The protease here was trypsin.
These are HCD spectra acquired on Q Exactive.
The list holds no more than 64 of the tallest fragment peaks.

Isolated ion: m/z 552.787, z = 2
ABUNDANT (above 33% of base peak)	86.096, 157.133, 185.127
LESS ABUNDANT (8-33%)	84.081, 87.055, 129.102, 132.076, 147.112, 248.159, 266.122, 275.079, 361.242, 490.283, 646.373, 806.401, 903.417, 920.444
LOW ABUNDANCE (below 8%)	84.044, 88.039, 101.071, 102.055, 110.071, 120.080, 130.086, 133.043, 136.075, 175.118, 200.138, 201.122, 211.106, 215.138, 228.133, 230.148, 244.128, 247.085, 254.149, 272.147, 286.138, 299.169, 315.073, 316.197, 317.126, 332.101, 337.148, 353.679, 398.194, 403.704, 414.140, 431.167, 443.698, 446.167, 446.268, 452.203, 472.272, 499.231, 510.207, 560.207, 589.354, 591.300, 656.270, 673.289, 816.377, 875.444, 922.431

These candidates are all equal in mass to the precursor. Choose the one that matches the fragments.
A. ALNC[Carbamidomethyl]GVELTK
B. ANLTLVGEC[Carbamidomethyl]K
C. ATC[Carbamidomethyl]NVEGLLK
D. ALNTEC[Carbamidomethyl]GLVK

Choice A (ALNC[Carbamidomethyl]GVELTK). How many b and y ions match? 11 for A, 4 for B, 1 for C and 6 for D.

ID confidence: 99%
Marked peaks:
y1 147.112
y2 248.159
y3 361.242
y4 490.283
y5 589.354
y6 646.373
y7 806.401
y7++ 403.704
y8 920.444
b2 185.127
b3 299.169
y1-H2O 129.102
y1-NH3 130.086
y2-H2O 230.148
y4-H2O 472.272
y8-NH3 903.417
a2 157.133
int LN-CO 200.138
int LT 215.138
int LN 228.133
int NC[Carbamidomethyl]-CO 247.085
int NC[Carbamidomethyl] 275.079
int GVE 286.138
int C[Carbamidomethyl]GV 317.126
int NC[Carbamidomethyl]G 332.101
int NC[Carbamidomethyl]GV 431.167
int C[Carbamidomethyl]GVE 446.167
imm. E-H2O 84.044
imm. K-NH3 84.081
imm. L/I 86.096
imm. N 87.055
imm. E 102.055
imm. C(cam) 133.043